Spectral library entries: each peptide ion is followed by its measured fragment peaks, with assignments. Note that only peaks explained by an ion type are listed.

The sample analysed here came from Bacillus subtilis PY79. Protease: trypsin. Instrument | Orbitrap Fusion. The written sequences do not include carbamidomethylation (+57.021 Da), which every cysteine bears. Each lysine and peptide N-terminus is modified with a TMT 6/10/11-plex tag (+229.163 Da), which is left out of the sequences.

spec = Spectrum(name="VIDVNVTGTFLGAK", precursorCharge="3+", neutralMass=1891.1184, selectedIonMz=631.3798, Mz=[120.081,214.119,230.171,329.240,376.277,430.287,442.324,447.314,504.336,557.352,617.421,656.421,742.469,764.489,770.463,841.537,869.531,922.557,970.577,1009.592,1027.595,1110.635,1128.650], RelativeIntensity=[32,3,45,8,45,3,7,24,96,47,37,29,6,7,100,3,36,3,13,3,8,14,6], ion=["imm(F)","internal-VN","intact tag","b1","y1","y2-NH3","b2","y2","y3","b3","y4","b4","a5","y5","b5","a6","b6","y7","b7","b8-H2O","b8","b9-H2O","b9"])
How sure: almost certain

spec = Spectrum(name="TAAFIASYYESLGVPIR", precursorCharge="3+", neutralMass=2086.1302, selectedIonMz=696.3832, Mz=[120.081,136.076,175.120,183.150,211.145,230.171,254.151,293.114,368.231,385.258,402.257,473.294,484.327,541.348,592.368,620.363,654.433,705.453,733.448,741.465,804.485,852.496,870.508,873.507,891.517,1026.586,1033.571,1036.570,1054.582,1196.635,1283.669], RelativeIntensity=[14,65,18,10,6,42,7,6,22,30,7,34,10,41,9,100,12,7,54,34,36,6,34,61,33,5,32,20,7,9,9], ion=["imm(F)","imm(Y)","y1","internal-PI-CO","internal-PI","intact tag","internal-GVP","internal-YE","y3-NH3","y3","b2","b3","y4","y5","a4","b4","y6","a5","b5","y7","b6","y8-H2O","y8","b7-H2O","b7","a8","y9","b8-H2O","b8","y10","y11"])
How sure: almost certain

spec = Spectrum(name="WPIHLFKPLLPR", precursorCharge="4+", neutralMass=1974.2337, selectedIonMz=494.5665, Mz=[110.071,120.081,159.092,175.119,230.171,255.146,272.173,388.255,416.251,476.832,513.303,595.395,598.394,618.419,626.389,735.455,763.447,1212.807,1349.870], RelativeIntensity=[88,23,15,12,78,13,9,7,58,11,12,42,26,9,85,8,36,100,22], ion=["imm(H)","imm(F)","imm(W)","y1","intact tag","y2-NH3","y2","a1","b1","y6++","b2","y5","a3","internal-LFK","b3","a4","b4","y8","y9"])
How sure: almost certain

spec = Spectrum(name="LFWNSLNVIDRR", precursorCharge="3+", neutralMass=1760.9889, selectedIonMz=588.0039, Mz=[120.081,159.092,175.120,230.171,314.195,315.261,331.222,343.256,490.325,542.305,676.405,755.420,790.448,849.485,859.469,877.480,1069.577,1104.608,1419.758,1431.782], RelativeIntensity=[35,29,43,89,12,20,100,39,58,9,36,26,45,12,29,44,15,14,18,10], ion=["imm(F)","imm(W)","y1","intact tag","y2-NH3","a1","y2","b1","b2","y4-NH3","b3","y6-NH3","b4","a5","b5-H2O","b5","y9-NH3","b7","y11","b10"])
How sure: almost certain